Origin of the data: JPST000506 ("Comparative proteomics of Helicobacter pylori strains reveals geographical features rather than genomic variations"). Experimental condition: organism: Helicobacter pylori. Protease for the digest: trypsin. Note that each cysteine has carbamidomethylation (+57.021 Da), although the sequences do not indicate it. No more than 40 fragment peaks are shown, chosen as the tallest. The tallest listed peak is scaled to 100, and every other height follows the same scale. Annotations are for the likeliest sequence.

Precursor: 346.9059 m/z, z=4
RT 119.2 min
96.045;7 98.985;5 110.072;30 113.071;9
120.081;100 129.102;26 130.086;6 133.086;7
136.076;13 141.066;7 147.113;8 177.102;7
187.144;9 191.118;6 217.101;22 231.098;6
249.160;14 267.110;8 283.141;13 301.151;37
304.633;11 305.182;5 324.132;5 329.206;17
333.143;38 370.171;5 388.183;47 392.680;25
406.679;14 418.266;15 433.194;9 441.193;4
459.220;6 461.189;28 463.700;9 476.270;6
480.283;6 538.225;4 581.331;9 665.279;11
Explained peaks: 147.113 (y(1) +K), 301.151 (y(3) +N[-17.0265]G), 388.183 (y(4) +S), 459.220 (y(5) +A), 267.110 (b(2) +HE), 324.132 (b(3) +G), 461.189 (b(4) +H), 231.098 (b(4)++), 304.633 (b(5)++ +F), 665.279 (b(6) +G), 333.143 (b(6)++), 406.679 (b(7)++ +F), 463.700 (b(8)++ +N), 129.102 (y(1)-H2O), 130.086 (y(1)-NH3), 283.141 (y(3)-H2O), 370.171 (y(4)-H2O), 433.194 (a(4)), 110.072 (immonium H), 120.081 (immonium F)
Interpretation: HEGHFGFNASN[-17.0265]GK - 75%
Neutral mass: 1383.594 Da